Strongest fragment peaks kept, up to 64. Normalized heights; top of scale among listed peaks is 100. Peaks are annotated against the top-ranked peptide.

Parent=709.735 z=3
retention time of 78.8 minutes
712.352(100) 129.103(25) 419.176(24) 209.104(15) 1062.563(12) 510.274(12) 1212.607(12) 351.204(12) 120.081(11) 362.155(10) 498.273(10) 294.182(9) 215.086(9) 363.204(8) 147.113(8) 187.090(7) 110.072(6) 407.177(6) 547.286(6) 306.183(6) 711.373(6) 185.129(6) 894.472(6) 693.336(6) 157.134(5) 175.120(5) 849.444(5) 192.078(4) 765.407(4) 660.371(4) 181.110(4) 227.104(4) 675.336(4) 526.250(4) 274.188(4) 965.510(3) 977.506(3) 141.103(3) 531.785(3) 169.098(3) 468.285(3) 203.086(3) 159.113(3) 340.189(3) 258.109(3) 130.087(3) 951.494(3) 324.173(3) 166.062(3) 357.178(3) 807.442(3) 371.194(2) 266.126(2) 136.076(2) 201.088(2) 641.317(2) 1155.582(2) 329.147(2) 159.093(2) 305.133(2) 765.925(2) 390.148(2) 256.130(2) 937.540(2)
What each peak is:
175.120	y1
274.188	y2
547.286	y5
660.371	y6
807.442	y7
894.472	y8
965.510	y9
1062.563	y10
531.785	y10++
185.129	b2
371.194	b4
937.540	b9
157.134	a2
120.081	F immonium
Best hit: IAEGVKPEIKPASFLGSEVR
Match confidence: confident, 99%
PTMs: none; Molecular formula: C96H159N25O29; Monoisotopic mass: 2126.1736 Da; Intensity explained: 16%; Bonds covered: 11 of 19; Protein: Cytochrome b-c1 complex reductase subunit, mitochondrial (COR1, A0A1D8PP59); Residues: 215-234; Organism: Candida albicans; Order taken from the database: I1-A2, E3-G4, V5-I9, G16-E18

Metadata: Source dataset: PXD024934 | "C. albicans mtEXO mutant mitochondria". Origin (species): Candida albicans. Recorded for this sample: material: isolated mitochondria; extract: FASP trypsin digest. The peptides come from proteins digested with trypsin. Fragmentation: HCD; instrument: LTQ Orbitrap Elite.